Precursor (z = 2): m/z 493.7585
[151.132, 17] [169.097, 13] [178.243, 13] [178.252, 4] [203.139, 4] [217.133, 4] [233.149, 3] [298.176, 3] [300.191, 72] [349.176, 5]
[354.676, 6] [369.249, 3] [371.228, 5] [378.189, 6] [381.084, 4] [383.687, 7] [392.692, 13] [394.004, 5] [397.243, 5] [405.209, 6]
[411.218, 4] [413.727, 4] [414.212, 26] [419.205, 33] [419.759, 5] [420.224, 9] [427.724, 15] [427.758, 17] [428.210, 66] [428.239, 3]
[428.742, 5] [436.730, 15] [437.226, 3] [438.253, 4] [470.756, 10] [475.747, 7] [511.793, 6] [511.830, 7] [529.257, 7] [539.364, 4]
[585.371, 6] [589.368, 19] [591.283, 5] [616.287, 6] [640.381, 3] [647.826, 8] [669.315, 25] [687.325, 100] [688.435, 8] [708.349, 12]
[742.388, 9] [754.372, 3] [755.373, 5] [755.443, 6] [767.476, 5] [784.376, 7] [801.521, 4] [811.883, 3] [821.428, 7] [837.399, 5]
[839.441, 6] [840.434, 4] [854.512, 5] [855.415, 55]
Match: FPFHSAPAL
Est. probability: 99%
Calculated monoisotopic mass: 985.5022 Da; Mass error: +0.3 ppm; Intensity explained: 60%; Bond coverage: 7 of 8; Residues whose order the peaks leave open: F3-H4
Ion assignments: 203.139 -> y2, 300.191 -> y3, 371.228 -> y4, 742.388 -> y7, 839.441 -> y8, 420.224 -> y8²⁺, 529.257 -> b4, 616.287 -> b5, 687.325 -> b6, 784.376 -> b7, 392.692 -> b7²⁺, 855.415 -> b8, 428.210 -> b8²⁺, 821.428 -> y8-H2O, 411.218 -> y8-H2O²⁺, 669.315 -> b6-H2O, 383.687 -> b7-H2O²⁺, 837.399 -> b8-H2O, 419.205 -> b8-H2O²⁺, 217.133 -> a2, 169.097 -> AP internal

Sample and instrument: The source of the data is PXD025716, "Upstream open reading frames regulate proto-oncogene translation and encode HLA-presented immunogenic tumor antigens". The analysed material came from Homo sapiens. The sample: material: CD34-enriched hematopoietic progenitor cells from mobilized blood; clinical group: benign (no hematological malignancy); extract: HLA class I peptides (W6/32 immunoaffinity); method: nano-LC-MS/MS, Orbitrap Fusion Lumos, CID, positive. Sample preparation did not include digestion with a protease. Fragmentation technique: CID.